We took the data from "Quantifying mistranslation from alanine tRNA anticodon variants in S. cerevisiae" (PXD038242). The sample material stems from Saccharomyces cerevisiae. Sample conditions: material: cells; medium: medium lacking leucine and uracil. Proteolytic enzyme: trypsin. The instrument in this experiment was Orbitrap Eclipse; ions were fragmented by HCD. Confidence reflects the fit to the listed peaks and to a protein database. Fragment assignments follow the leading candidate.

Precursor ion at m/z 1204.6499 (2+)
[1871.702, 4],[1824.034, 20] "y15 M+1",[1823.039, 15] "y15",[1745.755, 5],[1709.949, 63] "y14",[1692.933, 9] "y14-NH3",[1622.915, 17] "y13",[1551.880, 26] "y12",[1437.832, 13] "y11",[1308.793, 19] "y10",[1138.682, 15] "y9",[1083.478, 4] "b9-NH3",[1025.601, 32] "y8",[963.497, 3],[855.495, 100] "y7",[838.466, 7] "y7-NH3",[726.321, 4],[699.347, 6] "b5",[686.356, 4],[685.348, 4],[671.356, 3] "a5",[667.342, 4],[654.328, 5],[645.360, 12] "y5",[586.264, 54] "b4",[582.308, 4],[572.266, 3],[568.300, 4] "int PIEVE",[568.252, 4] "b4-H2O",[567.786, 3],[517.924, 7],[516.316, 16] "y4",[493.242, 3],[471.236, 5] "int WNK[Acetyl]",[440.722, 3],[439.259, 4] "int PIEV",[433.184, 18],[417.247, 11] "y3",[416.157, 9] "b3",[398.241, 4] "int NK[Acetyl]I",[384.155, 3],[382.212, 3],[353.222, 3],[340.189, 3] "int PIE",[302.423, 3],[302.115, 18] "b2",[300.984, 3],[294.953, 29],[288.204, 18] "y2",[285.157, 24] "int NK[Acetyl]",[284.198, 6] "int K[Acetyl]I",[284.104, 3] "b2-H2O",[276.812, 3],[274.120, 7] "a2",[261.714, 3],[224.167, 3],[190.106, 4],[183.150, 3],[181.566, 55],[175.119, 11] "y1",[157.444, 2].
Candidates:
1. DWNK[Acetyl]ISANEK[Acetyl]LK[Acetyl]PIEVELR | 90%
PTMs: acetylation on K4, acetylation on K10 and acetylation on K12; Formula: C108H174N28O34; Calculated mass: 2407.2747 Da; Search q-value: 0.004; Taxon: Saccharomyces cerevisiae